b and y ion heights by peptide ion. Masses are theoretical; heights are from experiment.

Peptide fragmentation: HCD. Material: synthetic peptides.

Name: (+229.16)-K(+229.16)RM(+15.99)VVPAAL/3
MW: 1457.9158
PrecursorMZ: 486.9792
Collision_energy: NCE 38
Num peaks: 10
132.102 999 y(1)
203.139 460 y(2)
371.229 100 y(4)
372.268 40 b(2)^2
445.786 40 b(3)^2
495.320 180 b(4)^2
544.854 480 b(5)^2
593.381 200 b(6)^2
628.899 799 b(7)^2
664.418 180 b(8)^2

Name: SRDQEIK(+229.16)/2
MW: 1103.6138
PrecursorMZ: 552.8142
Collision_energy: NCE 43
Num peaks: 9
244.140 270 b(2)
359.167 689 b(3)
376.276 999 y(1)
487.226 60 b(4)
489.360 470 y(2)
616.269 260 b(5)
618.402 190 y(3)
746.461 130 y(4)
861.488 140 y(5)

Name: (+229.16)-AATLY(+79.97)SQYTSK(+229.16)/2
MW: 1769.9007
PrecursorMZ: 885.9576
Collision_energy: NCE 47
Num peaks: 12
301.207 999 b(1)
372.244 799 b(2)
376.276 250 y(1)
463.308 280 y(2)
473.292 769 b(3)
564.355 190 y(3)
586.376 330 b(4)
727.419 80 y(4)
829.406 50 b(5)
855.477 30 y(5)
916.438 20 b(6)
942.509 30 y(6)

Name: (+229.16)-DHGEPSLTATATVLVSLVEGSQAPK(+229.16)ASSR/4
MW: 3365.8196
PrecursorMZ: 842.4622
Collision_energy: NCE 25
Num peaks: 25
533.772 83 b(8)^2
569.291 166 b(9)^2
609.344 250 y(10)^2
619.814 166 b(10)^2
655.333 166 b(11)^2
668.320 83 b(4)
673.865 250 y(11)^2
705.857 250 b(12)^2
723.399 500 y(12)^2
755.391 166 b(13)^2
779.941 333 y(13)^2
811.933 500 b(14)^2
823.457 666 y(14)^2
861.467 250 b(15)^2
872.991 749 y(15)^2
900.510 166 y(25)^3
904.983 166 b(16)^2
929.533 999 y(16)^2
979.068 333 y(17)^2
1029.591 583 y(18)^2
1065.110 250 y(19)^2
1075.581 83 b(19)^2
1115.634 333 y(20)^2
1151.152 166 y(21)^2
1201.676 83 y(22)^2